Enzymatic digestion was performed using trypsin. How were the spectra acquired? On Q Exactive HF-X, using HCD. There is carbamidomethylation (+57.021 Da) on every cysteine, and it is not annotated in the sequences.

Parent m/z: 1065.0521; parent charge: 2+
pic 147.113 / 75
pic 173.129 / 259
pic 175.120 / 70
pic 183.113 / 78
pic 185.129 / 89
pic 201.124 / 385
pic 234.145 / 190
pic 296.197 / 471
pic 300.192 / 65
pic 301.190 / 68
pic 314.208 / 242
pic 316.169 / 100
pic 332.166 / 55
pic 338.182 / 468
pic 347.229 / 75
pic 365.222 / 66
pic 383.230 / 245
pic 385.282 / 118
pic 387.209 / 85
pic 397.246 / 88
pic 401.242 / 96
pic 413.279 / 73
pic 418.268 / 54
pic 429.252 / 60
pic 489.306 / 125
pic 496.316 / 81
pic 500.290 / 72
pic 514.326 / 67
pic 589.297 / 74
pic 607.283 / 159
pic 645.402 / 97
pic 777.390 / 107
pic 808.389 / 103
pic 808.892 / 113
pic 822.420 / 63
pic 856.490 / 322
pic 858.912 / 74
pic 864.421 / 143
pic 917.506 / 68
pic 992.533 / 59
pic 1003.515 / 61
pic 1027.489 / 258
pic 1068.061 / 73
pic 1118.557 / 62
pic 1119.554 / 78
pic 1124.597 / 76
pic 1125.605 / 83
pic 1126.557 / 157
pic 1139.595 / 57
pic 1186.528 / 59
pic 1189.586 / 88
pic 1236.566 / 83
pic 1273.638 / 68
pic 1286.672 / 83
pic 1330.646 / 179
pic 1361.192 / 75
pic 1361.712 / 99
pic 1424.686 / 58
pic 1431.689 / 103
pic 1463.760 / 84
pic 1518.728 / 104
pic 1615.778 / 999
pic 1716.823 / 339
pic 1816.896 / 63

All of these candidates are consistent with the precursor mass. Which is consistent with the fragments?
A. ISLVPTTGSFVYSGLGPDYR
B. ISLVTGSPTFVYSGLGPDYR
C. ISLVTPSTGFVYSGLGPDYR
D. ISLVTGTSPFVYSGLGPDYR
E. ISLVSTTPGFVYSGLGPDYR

C; ISLVTPSTGFVYSGLGPDYR.

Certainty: 99%
Peak annotations:
ion	m/z
y15	1615.778
b3-18	296.197
y2	338.182
b2	201.124
y16	1716.823
b9	856.490
a2	173.129
y9	1027.489
b3	314.208
y12	1330.646
y5	607.283
y10	1126.557
y8	864.421
a4	385.282
y15^2+i	808.892
y7	777.390
y14	1518.728
y15^2	808.389
y13	1431.689
internal SLVT	401.242
b5-18	496.316
b2-18	183.113
y16^2	858.912
internal PSTGFV	589.297
b4	413.279
y1	175.120
y11	1273.638
b5	514.326
internal SLV	300.192